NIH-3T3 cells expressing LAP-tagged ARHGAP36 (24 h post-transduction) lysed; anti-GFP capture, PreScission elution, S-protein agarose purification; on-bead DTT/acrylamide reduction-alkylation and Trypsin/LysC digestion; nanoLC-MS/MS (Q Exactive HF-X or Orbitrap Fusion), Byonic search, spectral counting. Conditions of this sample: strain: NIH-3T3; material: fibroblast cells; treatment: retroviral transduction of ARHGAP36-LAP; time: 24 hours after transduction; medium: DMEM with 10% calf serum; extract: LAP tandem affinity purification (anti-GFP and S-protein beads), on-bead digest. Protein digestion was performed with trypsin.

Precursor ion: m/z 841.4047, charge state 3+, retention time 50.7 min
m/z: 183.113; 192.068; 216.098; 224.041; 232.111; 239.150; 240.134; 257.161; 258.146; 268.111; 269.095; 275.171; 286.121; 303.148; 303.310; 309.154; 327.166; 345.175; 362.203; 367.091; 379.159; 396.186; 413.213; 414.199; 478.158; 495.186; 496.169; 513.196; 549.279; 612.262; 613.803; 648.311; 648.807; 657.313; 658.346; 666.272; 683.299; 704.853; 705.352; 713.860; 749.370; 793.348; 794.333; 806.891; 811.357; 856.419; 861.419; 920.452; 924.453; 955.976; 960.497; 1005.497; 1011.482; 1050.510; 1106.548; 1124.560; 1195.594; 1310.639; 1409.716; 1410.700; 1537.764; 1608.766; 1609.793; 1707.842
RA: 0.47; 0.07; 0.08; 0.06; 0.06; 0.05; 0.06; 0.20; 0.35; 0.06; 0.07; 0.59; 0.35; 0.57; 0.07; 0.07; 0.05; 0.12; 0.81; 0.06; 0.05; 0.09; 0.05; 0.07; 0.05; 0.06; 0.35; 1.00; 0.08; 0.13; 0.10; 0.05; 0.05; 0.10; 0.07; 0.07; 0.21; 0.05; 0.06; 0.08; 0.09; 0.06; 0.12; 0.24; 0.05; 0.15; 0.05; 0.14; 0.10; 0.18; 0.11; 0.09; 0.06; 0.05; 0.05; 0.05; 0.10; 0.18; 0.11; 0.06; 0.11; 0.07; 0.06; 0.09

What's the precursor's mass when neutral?
The neutral mass is 2521.192 Da, from (m/z − 1.00728) × 3.

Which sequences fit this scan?
1. C[Propionamide]KPVNTFVHESLADVQAVC[Trioxidation]SQK - good, 90%

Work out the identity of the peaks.
216.098: internal NT | 257.161: y2-H2O+ | 258.146: y2-NH3+ | 275.171: y2+ | 286.121: b2-NH3+ | 303.148: b2+ | 345.175: y3-NH3+ | 362.203: y3+ | 367.091: internal C[Trioxidation]SQ | 414.199: internal ADVQ | 495.186: y4-H2O+ | 496.169: y4-NH3+ | 513.196: y4+ | 549.279: b9++ | 612.262: y5+ | 613.803: b10++ | 648.311: b11-H2O++ | 648.807: y12++ | 657.313: b11++ | 666.272: y6-NH3+ | 683.299: y6+ | 704.853: b12-H2O++ | 705.352: b12-NH3++ | 713.860: b12++ | 749.370: b13++ | 793.348: y7-H2O+ | 794.333: y7-NH3+ | 806.891: b14++ | 811.357: y7+ | 856.419: b15++ | 861.419: b7+ | 920.452: b16++ | 955.976: b17++ | 960.497: b8+ | 1005.497: b18++

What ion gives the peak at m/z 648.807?
m/z 648.807 is identified as y12++, representing the last 12 residues (SLADVQAVCSQK), charge 2+.

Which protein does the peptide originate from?
Ribonuclease pancreatic (RNASE1, P61823, Bos taurus), residues 66 to 87.

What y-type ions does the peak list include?
y2, y3, y4, y5, y6, y7 and y12.